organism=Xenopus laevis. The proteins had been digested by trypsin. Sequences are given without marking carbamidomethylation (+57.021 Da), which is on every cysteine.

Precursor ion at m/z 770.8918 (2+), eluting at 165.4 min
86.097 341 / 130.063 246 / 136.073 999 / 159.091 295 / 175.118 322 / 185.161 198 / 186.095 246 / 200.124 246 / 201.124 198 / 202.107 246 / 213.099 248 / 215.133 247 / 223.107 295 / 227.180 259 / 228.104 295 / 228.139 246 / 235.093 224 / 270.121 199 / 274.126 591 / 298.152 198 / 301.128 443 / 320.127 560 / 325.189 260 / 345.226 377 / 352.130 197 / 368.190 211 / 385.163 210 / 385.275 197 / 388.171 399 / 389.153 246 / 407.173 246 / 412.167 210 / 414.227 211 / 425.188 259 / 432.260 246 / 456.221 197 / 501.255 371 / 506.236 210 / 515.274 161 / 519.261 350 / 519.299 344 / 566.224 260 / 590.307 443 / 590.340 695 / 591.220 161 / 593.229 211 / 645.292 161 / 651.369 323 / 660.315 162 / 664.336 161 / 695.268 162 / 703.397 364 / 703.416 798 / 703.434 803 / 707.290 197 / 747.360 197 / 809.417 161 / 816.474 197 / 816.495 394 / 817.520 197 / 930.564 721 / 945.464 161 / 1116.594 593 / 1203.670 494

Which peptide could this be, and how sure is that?
* SSYSWNIIASSLGR	99%

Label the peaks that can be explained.
imm L/I: 86.097
imm Y: 136.073
imm W: 159.091
y1+: 175.118
b3-H2O+: 320.127
y3+: 345.226
int. SWN: 388.171
b4-H2O+: 407.173
y4+: 432.260
int. SWNI: 501.255
y5+: 519.299
y6+: 590.340
b5-H2O+: 593.229
y7+: 703.416
b6-H2O+: 707.290
y8+: 816.495
y9+: 930.564
y10+: 1116.594
y11+: 1203.670

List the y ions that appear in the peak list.
y1, y3, y4, y5, y6, y7, y8, y9, y10 and y11.

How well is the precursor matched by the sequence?
The theoretical value, m/z 770.8914, yields a relative error of +0.6 ppm.

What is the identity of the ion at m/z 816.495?
Peak m/z 816.495 -> y8+: the last 8 residues (IIASSLGR), charge 1+.

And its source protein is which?
MGC81160 protein (ovos2.L, Q6NRX1), residues 841 to 854; number of other genes with the same peptide: 1.